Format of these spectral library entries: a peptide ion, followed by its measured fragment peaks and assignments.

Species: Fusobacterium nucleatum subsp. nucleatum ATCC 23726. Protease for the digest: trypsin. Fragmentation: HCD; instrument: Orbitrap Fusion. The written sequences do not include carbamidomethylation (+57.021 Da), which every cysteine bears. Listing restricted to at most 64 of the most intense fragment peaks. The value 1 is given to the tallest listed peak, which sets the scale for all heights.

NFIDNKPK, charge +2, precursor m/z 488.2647
102.055|0.13
110.071|0.10
120.081|0.28 (imm. F)
126.055|0.06
129.102|0.85 (y1-H2O)
130.065|0.05
130.086|0.21 (y1-NH3)
147.113|0.50 (y1)
149.171|0.05
157.134|0.07
159.113|0.13
171.077|0.12
175.087|0.06
175.119|0.20
185.165|0.64
189.087|0.10
199.072|0.17
200.140|0.13
201.124|0.11
204.135|0.07
213.160|0.51
217.082|0.08
217.097|0.08
226.119|0.10
226.155|0.07 (y2-H2O)
228.135|0.08
229.119|0.13
234.124|0.41 (a2)
240.135|0.20
243.146|0.08
244.166|0.24 (y2)
252.135|0.07
258.145|0.95
260.197|0.08
261.156|0.08
262.119|0.07 (b2)
272.172|0.20
273.175|0.23
276.156|1.00
288.204|0.05
298.140|0.06
323.136|0.08
341.147|0.05
342.203|0.10
380.222|0.09
389.240|0.29
401.178|0.07
416.299|0.20
459.228|0.05
472.288|0.07
479.255|0.11
486.304|0.08 (y4)
531.326|0.30
532.273|0.08
601.331|0.17 (y5)
642.357|0.21
643.347|0.08
653.374|0.07
660.368|0.61
698.312|0.10
714.415|0.18 (y6)
748.352|0.08
759.436|0.21
846.468|0.09
Confidence in the match: 0.99

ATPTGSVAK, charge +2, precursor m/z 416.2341
100.076|0.31
101.071|0.07
102.055|0.15
110.060|0.12
126.055|0.29
127.087|0.17
129.102|1.00 (y1-H2O)
130.086|0.55 (y1-NH3)
144.066|0.06
145.097|0.58 (a2)
147.113|0.69 (y1)
171.076|0.35
171.113|0.25
173.092|0.27 (b2)
173.128|0.08
173.451|0.15
181.097|0.09
189.087|0.24
199.072|0.13
199.108|0.15
200.139|0.08 (y2-H2O)
201.123|0.07 (y2-NH3)
209.103|0.08
218.150|0.40 (y2)
226.119|0.11 (internal GSV-H2O)
226.155|0.47
238.119|0.08
240.135|0.10 (internal SVA-H2O)
244.129|0.08 (internal GSV)
258.145|0.22 (internal SVA)
272.136|0.15
276.156|0.18
294.919|0.07
307.698|0.17
315.167|0.09 (internal GSVA)
317.219|0.08 (y3)
325.151|0.23
327.167|0.13
330.190|0.34 (y7^2+)
339.240|0.15
343.162|0.19 (internal PTGS)
389.240|0.31
398.205|0.07
399.224|0.09
401.178|0.10
404.250|0.07 (y4)
406.209|0.11
414.235|0.13
424.220|0.14
442.231|0.10 (internal PTGSV)
461.272|0.41 (y5)
468.283|0.07
472.251|0.07
485.272|0.09
495.258|0.09
500.247|0.14
517.335|0.17
519.293|0.11
537.304|0.09
544.311|0.06 (y6-H2O)
562.321|0.73 (y6)
572.304|0.13
614.388|0.16
659.374|0.32 (y7)
Confidence in the match: 0.99

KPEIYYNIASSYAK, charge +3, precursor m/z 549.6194
136.076|1.00 (imm. Y)
147.113|0.23 (y1)
173.128|0.07
173.452|0.19
175.119|0.25
187.108|0.11
199.071|0.06
199.181|0.09
200.139|0.08 (y2-H2O)
201.123|0.08 (y2-NH3)
218.150|0.27 (y2)
223.155|0.20
226.155|0.10 (b2)
227.066|0.13
227.103|0.12
228.098|0.07
244.166|0.24
245.077|0.32
251.150|0.20
278.114|0.07
283.142|0.07
284.124|0.11
288.203|0.08
312.156|0.06
320.124|0.13 (internal SSY-H2O)
337.187|0.07 (b3-H2O)
338.135|0.07 (internal SSY)
340.187|0.15 (internal PEI)
346.177|0.08
355.198|0.07 (b3)
358.161|0.09
381.214|0.12 (y3)
391.162|0.07
408.236|0.06
409.172|0.06 (internal ASSY)
425.263|0.17
468.246|0.13 (y4)
468.283|0.18 (b4)
503.251|0.07 (internal PEIY)
510.232|0.31
516.268|0.17
524.331|0.16
555.278|0.47 (y5)
595.321|0.07
603.351|0.09 (a5)
623.316|0.14
625.380|0.46
626.316|0.60 (y6)
629.353|0.26
631.347|0.56 (b5)
661.299|0.07
737.360|0.29
738.464|0.31
739.398|0.07 (y7)
743.389|0.14
744.381|0.33
760.436|0.06
794.411|0.26 (b6)
815.418|0.14
828.478|0.29
856.473|0.18
891.428|0.15 (b7-NH3)
908.454|0.38 (b7)
912.471|0.22
Confidence in the match: 0.99